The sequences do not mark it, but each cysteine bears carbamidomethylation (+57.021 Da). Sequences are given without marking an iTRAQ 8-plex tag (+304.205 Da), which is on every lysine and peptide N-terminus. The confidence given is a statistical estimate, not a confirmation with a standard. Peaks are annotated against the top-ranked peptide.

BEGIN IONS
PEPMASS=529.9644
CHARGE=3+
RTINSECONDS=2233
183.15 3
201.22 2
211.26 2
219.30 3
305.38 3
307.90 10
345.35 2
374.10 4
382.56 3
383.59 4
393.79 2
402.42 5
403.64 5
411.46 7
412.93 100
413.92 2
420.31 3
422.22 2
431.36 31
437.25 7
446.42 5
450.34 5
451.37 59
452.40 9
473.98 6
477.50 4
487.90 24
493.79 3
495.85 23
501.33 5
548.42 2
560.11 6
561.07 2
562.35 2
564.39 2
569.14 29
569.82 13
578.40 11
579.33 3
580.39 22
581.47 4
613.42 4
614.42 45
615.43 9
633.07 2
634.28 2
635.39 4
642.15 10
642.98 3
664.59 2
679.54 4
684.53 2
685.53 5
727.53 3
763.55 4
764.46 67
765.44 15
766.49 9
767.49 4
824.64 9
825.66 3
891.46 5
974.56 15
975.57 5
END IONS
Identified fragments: 412.93 (y4++), 764.46 (b5+), 451.37 (y1+), 614.42 (y2+), 431.36 (b6++), 569.14 (b8++), 487.90 (b7++), 765.44 (b5+ M+1), 974.56 (b7+), 578.40 (b3+), 307.90 (y2++), 615.43 (y2+ M+1), 824.64 (y4+), 452.40 (y1+ M+1), 975.57 (b7+ M+1), 635.39 (b4+), 477.50 (y5++), 420.31 (b1+), 727.53 (y3+), 579.33 (b3+ M+1), 825.66 (y4+ M+1)
Peptide: DSAGEPLYK
Posterior probability: 99%
Mods: only the fixed ones | Formula: C57[13C]14H114N16[15N]2O22 | Calculated mass: 1586.8765 Da | Precursor mass error: -3.3 ppm | Protein: Plexin-B2 (Plxnb2, A6K7K6) | Location: 1418-1426 | Precursor neutral mass: 1586.871 Da

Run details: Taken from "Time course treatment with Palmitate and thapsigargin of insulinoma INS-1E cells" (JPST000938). Organism(s): Rattus rattus. Sample conditions: material: INS-1E insulinoma cells; strain: INS-1E. Protease used: trypsin. MS instrument: LTQ Orbitrap Velos | fragmentation: CID. Low-resolution MS/MS; allow 0.5 m/z on fragment masses.